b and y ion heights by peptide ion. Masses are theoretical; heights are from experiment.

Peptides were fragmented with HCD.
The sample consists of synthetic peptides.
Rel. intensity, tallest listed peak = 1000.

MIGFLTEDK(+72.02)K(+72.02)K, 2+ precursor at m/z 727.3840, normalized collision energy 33
147.113; I=908 [y1] / 245.132; I=407 [b2]
302.153; I=533 [b3] / 347.229; I=285 [y2]
547.345; I=277 [y3] / 662.372; I=227 [y4]
791.415; I=296 [y5] / 892.462; I=1000 [y6]
1005.546; I=651 [y7] / 1209.636; I=950 [y9]

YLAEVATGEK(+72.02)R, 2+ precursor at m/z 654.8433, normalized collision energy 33
175.119; I=85 [y1] / 277.155; I=507 [b2]
348.192; I=200 [b3] / 367.196; I=10 [y6 2+]
375.235; I=147 [y2] / 477.234; I=119 [b4]
504.278; I=30 [y3] / 561.299; I=217 [y4]
576.303; I=9 [b5] / 662.347; I=403 [y5]
733.384; I=880 [y6] / 832.452; I=544 [y7]
961.495; I=407 [y8] / 1032.532; I=1000 [y9]
1145.616; I=71 [y10]

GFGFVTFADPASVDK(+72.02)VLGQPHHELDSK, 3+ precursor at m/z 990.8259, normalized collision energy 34
147.113; I=154 [y1] / 205.097; I=639 [b2]
234.145; I=246 [y2] / 262.119; I=812 [b3]
349.172; I=109 [y3] / 409.187; I=172 [b4]
462.256; I=179 [y4] / 508.255; I=131 [b5]
591.298; I=273 [y5] / 609.303; I=47 [b6]
728.357; I=394 [y6] / 865.416; I=105 [y7]
930.976; I=87 [y16 2+] / 962.469; I=1000 [y8]
1015.021; I=391 [y18 2+] / 1072.535; I=140 [y19 2+]
1147.549; I=672 [y10] / 1181.587; I=89 [y21 2+]
1260.633; I=566 [y11] / 1359.702; I=232 [y12]
1559.818; I=255 [y13] / 1674.845; I=189 [y14]

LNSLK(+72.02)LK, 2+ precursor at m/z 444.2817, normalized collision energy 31
147.113; I=423 [y1] / 228.134; I=310 [b2]
260.197; I=10 [y2] / 315.166; I=186 [b3]
330.718; I=85 [y5 2+] / 387.740; I=165 [y6 2+]
428.250; I=389 [b4] / 460.313; I=512 [y3]
628.366; I=94 [b5] / 660.429; I=821 [y5]
741.451; I=29 [b6] / 774.472; I=1000 [y6]

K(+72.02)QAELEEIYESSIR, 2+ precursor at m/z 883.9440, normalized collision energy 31
175.119; I=607 [y1] / 288.203; I=134 [y2]
329.182; I=1000 [b2] / 375.235; I=105 [y3]
400.219; I=489 [b3] / 434.232; I=17 [y7 2+]
462.267; I=380 [y4] / 507.261; I=41 [b8 2+]
529.262; I=425 [b4] / 563.275; I=140 [y9 2+]
591.310; I=275 [y5] / 642.346; I=134 [b5]
754.373; I=551 [y6] / 771.388; I=83 [b6]
796.888; I=26 [b13 2+] / 900.431; I=31 [b7]
996.500; I=489 [y8] / 1013.515; I=128 [b8]
1125.542; I=545 [y9] / 1238.626; I=674 [y10]
1305.621; I=21 [b10] / 1367.669; I=308 [y11]
1438.706; I=596 [y12] / 1479.685; I=18 [b12]
1566.765; I=83 [y13]